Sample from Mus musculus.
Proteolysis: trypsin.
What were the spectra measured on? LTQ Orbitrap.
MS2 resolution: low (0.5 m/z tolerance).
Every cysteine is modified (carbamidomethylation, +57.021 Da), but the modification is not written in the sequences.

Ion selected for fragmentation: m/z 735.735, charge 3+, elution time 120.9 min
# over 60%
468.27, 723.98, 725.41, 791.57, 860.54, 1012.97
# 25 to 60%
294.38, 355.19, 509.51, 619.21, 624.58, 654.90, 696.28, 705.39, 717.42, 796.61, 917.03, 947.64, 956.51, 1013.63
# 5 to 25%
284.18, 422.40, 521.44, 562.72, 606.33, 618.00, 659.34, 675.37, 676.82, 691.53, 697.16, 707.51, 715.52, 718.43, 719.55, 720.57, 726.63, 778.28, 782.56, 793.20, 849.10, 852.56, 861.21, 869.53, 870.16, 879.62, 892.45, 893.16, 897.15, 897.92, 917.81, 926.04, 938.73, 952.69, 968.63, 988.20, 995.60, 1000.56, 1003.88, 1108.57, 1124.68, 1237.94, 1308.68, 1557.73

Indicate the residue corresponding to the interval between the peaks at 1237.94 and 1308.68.
The spacing of 70.74 matches alanine (A), whose residue mass is 71.04.

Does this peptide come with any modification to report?
Yes, list a heavy SILAC label on R21.

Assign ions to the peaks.
y2 +IR[+6.0201] at 294.38; y3 +Q at 422.40; y4 +S at 509.51; y5 +D at 624.58; y6 +T at 725.41; y7 +A at 796.61; y9 +AT at 968.63; y16++ at 869.53; y17++ +L at 926.04; b3 +DPA at 284.18; b4 +A at 355.19; b5 +L at 468.27; b11 at 1124.68; b12 +L at 1237.94; b13 +A at 1308.68; b14++ +T at 705.39; b16++ +AT at 791.57; b17++ +D at 849.10; b18++ +S at 892.45; b19++ +Q at 956.51; b20++ +I at 1012.97; y5-H2O at 606.33; y6-H2O at 707.51; y18-H2O++ at 952.69; y19-H2O++ at 988.20; b16-H2O++ at 782.56; b19-H2O++ at 947.64

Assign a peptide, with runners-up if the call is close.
{"DPAALPALFDLLATATDSQIR[+6.0201]": "near certain, 99%"}

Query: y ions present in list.
y2, y3, y4, y5, y6, y7, y9, y16 and y17.

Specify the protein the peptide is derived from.
Importin-4 (Ipo4, Q8VI75), residues 34 to 54.

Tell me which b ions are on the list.
b3, b4, b5, b11, b12, b13, b14, b16, b17, b18, b19 and b20.